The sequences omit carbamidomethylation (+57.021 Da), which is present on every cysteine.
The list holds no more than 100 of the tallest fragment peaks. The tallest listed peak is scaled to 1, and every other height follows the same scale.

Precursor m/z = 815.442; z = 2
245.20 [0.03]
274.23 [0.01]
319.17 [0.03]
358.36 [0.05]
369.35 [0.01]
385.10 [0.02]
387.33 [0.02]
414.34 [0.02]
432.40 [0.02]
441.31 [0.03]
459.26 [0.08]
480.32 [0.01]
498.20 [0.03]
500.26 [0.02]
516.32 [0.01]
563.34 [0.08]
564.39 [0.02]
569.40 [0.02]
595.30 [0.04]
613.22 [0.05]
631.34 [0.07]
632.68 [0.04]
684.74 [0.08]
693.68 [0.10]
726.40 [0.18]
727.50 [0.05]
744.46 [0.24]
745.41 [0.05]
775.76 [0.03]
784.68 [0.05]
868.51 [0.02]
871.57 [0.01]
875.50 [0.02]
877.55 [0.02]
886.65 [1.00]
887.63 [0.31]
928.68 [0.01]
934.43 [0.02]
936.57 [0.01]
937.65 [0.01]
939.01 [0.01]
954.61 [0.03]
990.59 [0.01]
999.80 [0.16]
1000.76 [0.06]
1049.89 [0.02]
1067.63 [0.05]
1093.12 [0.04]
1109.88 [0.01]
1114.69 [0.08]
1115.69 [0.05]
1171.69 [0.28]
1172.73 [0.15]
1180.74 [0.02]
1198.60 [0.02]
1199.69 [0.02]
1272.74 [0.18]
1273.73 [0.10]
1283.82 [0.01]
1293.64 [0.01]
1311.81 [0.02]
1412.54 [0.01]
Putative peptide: DELTGDIPIIMLTAK, probability 99%
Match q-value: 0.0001
Measured neutral mass: 1628.869 Da
Order not shown by the fragments: D1-E2, P8-I9, T13-K15
Annotated peaks: 245.20 [b2], 319.17 [y3], 358.36 [b3], 432.40 [y4], 441.31 [b4-H2O], 459.26 [b4], 498.20 [b5-H2O], 516.32 [b5], 563.34 [y5], 564.39 [y5 iso1], 613.22 [b6-H2O], 631.34 [b6], 693.68 [y13++], 726.40 [b7-H2O], 727.50 [b7-H2O iso1], 744.46 [b7], 745.41 [b7 iso1], 886.65 [y8], 887.63 [y8 iso1], 936.57 [b9-H2O], 954.61 [b9], 999.80 [y9], 1000.76 [y9 iso1], 1067.63 [b10], 1114.69 [y10], 1115.69 [y10 iso1], 1171.69 [y11], 1172.73 [y11 iso1], 1198.60 [b11], 1199.69 [b11 iso1], 1272.74 [y12], 1273.73 [y12 iso1]

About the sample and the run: Digestion: trypsin. Acquisition was done on LTQ Orbitrap Velos. Expect fragment mass errors of up to 0.5 m/z.